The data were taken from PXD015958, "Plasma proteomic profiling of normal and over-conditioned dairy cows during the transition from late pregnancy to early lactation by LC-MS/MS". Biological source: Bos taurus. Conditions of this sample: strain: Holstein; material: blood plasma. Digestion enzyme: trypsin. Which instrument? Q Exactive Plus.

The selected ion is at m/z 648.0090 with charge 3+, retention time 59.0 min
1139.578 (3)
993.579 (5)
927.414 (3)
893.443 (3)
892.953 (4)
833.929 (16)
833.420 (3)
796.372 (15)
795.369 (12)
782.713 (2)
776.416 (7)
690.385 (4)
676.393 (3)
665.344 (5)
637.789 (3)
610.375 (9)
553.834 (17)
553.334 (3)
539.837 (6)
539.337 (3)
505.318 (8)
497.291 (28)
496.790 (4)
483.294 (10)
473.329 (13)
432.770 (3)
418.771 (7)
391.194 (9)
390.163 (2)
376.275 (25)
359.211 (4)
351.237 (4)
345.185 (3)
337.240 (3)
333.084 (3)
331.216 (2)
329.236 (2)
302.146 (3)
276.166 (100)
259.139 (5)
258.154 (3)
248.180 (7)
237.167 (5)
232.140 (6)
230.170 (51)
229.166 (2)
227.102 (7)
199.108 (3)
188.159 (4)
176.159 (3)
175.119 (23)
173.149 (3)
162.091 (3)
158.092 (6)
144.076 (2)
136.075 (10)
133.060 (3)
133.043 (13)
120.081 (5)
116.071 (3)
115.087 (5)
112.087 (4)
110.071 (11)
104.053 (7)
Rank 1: [TMT6plex]-K[TMT6plex]NYELLC[Carbamidomethyl]GDN[Deamidated]TR [high]
PTMs: a TMT 6/10/11-plex tag on the N-terminus, a TMT 6/10/11-plex tag on K1, carbamidomethylation on C7 and deamidation on N10 | Chemical formula: C77[13C]8H138N20[15N]2O27S | Theoretical neutral mass: 1941.0032 Da | Precursor error: +1.0 ppm | Explained intensity: 58% | Bonds covered: 9 of 11 | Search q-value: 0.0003 | Protein's organism: Bos taurus | Residues the ladder does not order: K1-N2, G8-D9
Annotated peaks:
112.087,imm R-NH3
133.043,imm C(cam)
136.075,imm Y
158.092,y1-NH3
175.119,y1
230.170,whole tag
258.154,y2-H2O
259.139,y2-NH3
276.166,y2
333.084,int C[Carbamidomethyl]GD
351.237,b2^2
391.194,y3
432.770,b3^2
497.291,b4^2
553.834,b5^2
610.375,b6^2
690.385,b7^2
776.416,b9^2
833.929,b10^2
993.579,b4